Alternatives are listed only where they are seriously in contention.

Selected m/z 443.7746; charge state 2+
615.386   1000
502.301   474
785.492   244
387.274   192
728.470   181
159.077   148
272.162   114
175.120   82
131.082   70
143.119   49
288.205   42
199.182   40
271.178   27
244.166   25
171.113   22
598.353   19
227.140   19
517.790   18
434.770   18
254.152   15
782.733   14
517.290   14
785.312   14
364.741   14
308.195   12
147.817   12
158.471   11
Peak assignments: 175.120 is y1, 288.205 is y2, 387.274 is y3, 502.301 is y4, 615.386 is y5, 308.195 is y5++, 728.470 is y6, 364.741 is y6++, 785.492 is y7, 159.077 is b2, 272.162 is b3, 271.178 is y2-NH3, 254.152 is b3-H2O, 131.082 is a2, 244.166 is a3, 434.770 is precursor-H2O++, 143.119 is internal-GI-CO, 171.113 is internal-GI
First choice: TGILDVLR (prob. 0.99)
PTMs: none | Elemental formula: C39H71N11O12 | Calculated mass: 885.5284 Da | Explained intensity: 94% | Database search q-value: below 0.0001 | Protein's organism: Acididesulfobacillus acetoxydans | Measured neutral mass: 885.535 Da

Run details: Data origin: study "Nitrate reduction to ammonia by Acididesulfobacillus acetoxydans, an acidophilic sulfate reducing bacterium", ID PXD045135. The sample comes from Acididesulfobacillus acetoxydans. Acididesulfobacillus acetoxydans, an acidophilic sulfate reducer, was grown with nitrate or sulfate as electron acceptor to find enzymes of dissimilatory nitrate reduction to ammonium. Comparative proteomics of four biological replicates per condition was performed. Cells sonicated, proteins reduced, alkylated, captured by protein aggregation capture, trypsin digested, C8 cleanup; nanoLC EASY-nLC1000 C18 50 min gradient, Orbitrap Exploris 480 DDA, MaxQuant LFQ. Recorded for this sample: strain: DSM 29876; material: cells; medium: anoxic basal medium with glycerol and yeast extract; time: mid-exponential phase; treatment: sulfate as electron acceptor (20 mM sulfate). The proteins had been digested by trypsin. The fragmentation method was HCD, and the measurements were made on Orbitrap Exploris 480.